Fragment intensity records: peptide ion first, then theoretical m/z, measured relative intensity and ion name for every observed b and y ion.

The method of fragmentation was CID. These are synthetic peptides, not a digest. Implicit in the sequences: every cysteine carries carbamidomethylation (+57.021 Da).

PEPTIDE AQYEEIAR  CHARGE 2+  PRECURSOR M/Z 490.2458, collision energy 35
BEGIN PEAKS
picco 175.119: 2 (y1)
picco 200.103: 28 (b2)
picco 246.156: 5 (y2)
picco 309.166: 1 (y5^2)
picco 359.240: 5 (y3)
picco 363.166: 8 (b3)
picco 390.698: 3 (y6^2)
picco 454.727: 5 (y7^2)
picco 617.325: 21 (y5)
picco 621.251: 2 (b5)
picco 734.336: 3 (b6)
picco 780.389: 100 (y6)
picco 805.373: 3 (b7)
picco 908.447: 1 (y7)
END PEAKS

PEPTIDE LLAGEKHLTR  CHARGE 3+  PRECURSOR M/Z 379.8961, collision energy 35
BEGIN PEAKS
picco 138.587: 1 (y2^2)
picco 175.119: 2 (y1)
picco 195.129: 1 (y3^2)
picco 227.175: 12 (b2)
picco 263.658: 3 (y4^2)
picco 276.167: 2 (y2)
picco 298.213: 1 (b3)
picco 327.706: 4 (y5^2)
picco 355.234: 1 (b4)
picco 375.219: 1 (b7^2)
picco 389.251: 3 (y3)
picco 392.227: 1 (y6^2)
picco 420.738: 8 (y7^2)
picco 431.761: 1 (b8^2)
picco 456.257: 100 (y8^2)
picco 482.285: 2 (b9^2)
picco 484.277: 2 (b5)
picco 512.799: 29 (y9^2)
picco 526.310: 3 (y4)
picco 612.372: 1 (b6)
picco 654.405: 1 (y5)
picco 749.430: 1 (b7)
picco 783.447: 1 (y6)
picco 862.515: 1 (b8)
END PEAKS

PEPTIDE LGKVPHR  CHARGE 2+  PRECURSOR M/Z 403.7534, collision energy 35
BEGIN PEAKS
picco 171.113: 1 (b2)
picco 175.119: 18 (y1)
picco 248.168: 1 (b5^2)
picco 299.208: 25 (b3)
picco 312.178: 3 (y2)
picco 318.701: 23 (y5^2)
picco 347.211: 30 (y6^2)
picco 398.276: 60 (b4)
picco 409.231: 100 (y3)
picco 495.329: 1 (b5)
picco 508.299: 40 (y4)
picco 632.388: 8 (b6)
picco 636.394: 3 (y5)
picco 693.415: 4 (y6)
END PEAKS